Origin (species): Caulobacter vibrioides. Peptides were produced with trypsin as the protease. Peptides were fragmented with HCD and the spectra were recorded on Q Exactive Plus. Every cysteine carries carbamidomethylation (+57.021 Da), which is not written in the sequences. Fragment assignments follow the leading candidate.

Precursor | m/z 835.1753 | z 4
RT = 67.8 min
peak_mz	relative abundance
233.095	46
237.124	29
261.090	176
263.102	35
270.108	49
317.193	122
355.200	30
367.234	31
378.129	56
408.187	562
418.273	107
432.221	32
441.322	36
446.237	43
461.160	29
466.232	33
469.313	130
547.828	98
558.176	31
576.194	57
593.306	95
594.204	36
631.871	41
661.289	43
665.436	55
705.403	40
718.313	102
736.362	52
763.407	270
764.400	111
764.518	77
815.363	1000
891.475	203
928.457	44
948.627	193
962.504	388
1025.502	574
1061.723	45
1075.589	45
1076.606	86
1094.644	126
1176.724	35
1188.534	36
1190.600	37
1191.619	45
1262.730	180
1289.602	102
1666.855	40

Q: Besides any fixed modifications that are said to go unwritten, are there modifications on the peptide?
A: Modifications to report: none.

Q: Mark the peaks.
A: y3 = 317.19, y4 = 432.22, y6 = 661.29, y7 = 718.31, y8 = 815.36, y8^2 = 408.19, y9 = 928.46, y10 = 1025.50, y12 = 1289.60, b4 = 469.31, b6 = 665.44, b7 = 764.52, b8^2 = 418.27, b9 = 948.63, b10 = 1061.72, b11 = 1176.72, b15 = 1666.86, a4 = 441.32, int. PDG = 270.11, int. PVVA = 367.23

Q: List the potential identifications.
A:
1. KLNIPVVAILDTNCDPDGITYPIPGNDDAAR (0.99)

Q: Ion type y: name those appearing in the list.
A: y3, y4, y6, y7, y8, y9, y10 and y12.

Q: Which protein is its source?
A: Small ribosomal subunit protein uS2 (rpsB, B8GWS3), residues 179 to 209.

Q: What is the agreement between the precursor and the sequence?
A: +1.8 ppm, based on a calculated m/z of 835.1738.